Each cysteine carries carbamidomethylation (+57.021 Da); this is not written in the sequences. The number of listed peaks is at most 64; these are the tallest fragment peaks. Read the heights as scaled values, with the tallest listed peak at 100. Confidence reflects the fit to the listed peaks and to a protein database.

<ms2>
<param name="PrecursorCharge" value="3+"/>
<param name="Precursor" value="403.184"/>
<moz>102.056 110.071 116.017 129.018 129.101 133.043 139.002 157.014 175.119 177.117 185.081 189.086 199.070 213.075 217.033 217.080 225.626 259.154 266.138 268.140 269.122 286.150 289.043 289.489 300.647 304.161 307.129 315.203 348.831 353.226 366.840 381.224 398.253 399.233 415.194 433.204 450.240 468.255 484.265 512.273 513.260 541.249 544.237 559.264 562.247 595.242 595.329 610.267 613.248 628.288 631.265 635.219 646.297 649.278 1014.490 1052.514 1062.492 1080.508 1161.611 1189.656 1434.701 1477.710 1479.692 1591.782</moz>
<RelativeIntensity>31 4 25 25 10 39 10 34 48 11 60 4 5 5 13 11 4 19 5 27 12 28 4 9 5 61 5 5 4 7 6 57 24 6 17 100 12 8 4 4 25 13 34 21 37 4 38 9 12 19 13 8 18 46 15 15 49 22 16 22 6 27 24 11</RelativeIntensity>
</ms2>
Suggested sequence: ERICSEEER
Match probability: 99%
Calculated monoisotopic mass: 1206.5299 Da
Intensity explained: 51%
Bond coverage: 7 of 8
From protein: MICOS complex subunit MIC19 (CHCHD3, Q9NX63)
Position in protein: 109-117
Species: Homo sapiens
Observed mass: 1206.530 Da
Residues the ladder does not order: E1-R2
Peak identities: a1+ = 102.06, immonium C(cam) = 133.04, y1+ = 175.12, internal SE-CO = 189.09, internal SE-H2O = 199.07, internal SE = 217.08, b2-H2O+ = 268.14, b2-NH3+ = 269.12, b2+ = 286.15, y2+ = 304.16, b3-H2O+ = 381.22, b3+ = 399.23, y3-H2O+ = 415.19, y3+ = 433.20, b4-H2O+ = 541.25, y4-H2O+ = 544.24, b4+ = 559.26, y4+ = 562.25, b5-H2O+ = 628.29, y5-H2O+ = 631.27, b5+ = 646.30, y5+ = 649.28

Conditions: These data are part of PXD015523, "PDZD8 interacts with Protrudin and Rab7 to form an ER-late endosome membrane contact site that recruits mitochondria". The biological material was derived from Homo sapiens. Sample details: strain: HCT116; material: cells; treatment: DSP crosslinking; extract: immunoprecipitation, on-bead tryptic digest. Digestion was done with trypsin. Spectrometer: Q Exactive Plus. Processing: isotope clusters collapsed and converted to charge 1; other peaks left as measured.